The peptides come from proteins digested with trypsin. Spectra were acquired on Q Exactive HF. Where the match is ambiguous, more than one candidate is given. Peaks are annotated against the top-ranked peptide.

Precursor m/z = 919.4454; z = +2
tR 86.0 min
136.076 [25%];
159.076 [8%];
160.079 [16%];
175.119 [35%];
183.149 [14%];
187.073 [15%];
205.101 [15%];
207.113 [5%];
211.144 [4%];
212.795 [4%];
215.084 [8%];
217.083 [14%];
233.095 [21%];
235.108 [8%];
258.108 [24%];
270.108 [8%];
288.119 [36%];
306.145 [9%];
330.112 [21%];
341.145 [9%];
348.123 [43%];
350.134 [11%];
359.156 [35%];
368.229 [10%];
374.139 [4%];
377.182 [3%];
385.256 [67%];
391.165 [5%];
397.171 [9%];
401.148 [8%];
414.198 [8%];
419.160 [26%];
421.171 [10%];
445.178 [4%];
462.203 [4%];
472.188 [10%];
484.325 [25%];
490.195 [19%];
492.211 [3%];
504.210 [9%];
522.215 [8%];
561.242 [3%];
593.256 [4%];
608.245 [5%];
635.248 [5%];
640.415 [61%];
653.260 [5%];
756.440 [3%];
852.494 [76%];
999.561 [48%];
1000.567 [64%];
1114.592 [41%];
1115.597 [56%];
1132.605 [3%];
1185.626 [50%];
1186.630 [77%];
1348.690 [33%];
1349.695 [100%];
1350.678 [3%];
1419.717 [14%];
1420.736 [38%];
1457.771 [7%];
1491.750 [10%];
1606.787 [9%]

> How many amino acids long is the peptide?
It contains 17 residues.

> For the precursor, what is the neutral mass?
Evaluating 2 × (m/z − 1.00728) gives 1836.876 Da.

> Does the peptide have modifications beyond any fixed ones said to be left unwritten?
No.

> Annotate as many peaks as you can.
175.119	y1
385.256	y3
484.325	y4
640.415	y6
852.494	y8
999.561	y9
1114.592	y10
1185.626	y11
1348.690	y12
1419.717	y13
233.095	b2
348.123	b3
419.160	b4
490.195	b5
653.260	b6
368.229	y3-NH3
215.084	b2-H2O
330.112	b3-H2O
401.148	b4-H2O
472.188	b5-H2O
635.248	b6-H2O
205.101	a2
391.165	a4
462.203	a5
159.076	int DA-CO
183.149	int PL-CO
187.073	int DA
207.113	int AY-CO
211.144	int PL
217.083	int TD
235.108	int AY
258.108	int DAA
270.108	int PDG
288.119	int TDA
306.145	int AAY
350.134	int YAD
359.156	int TDAA
377.182	int AAYA
421.171	int DAAY
136.076	imm Y
1115.597	y10 M+1

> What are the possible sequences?
MTDAAYADFPDGVVPLR
Probability: 99%
Other contenders: -

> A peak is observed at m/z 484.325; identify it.
What appears at m/z 484.325 is y4, namely the last 4 residues (VPLR), charge 1+.

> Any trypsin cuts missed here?
Missed cleavages: none.

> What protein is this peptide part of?
Threonine synthase (thrC, A0A4Y4B651, Microbacterium maritypicum), residues 74 to 90; it is shared, with other genes numbering 1.

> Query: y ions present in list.
y1, y3, y4, y6, y8, y9, y10, y11, y12 and y13.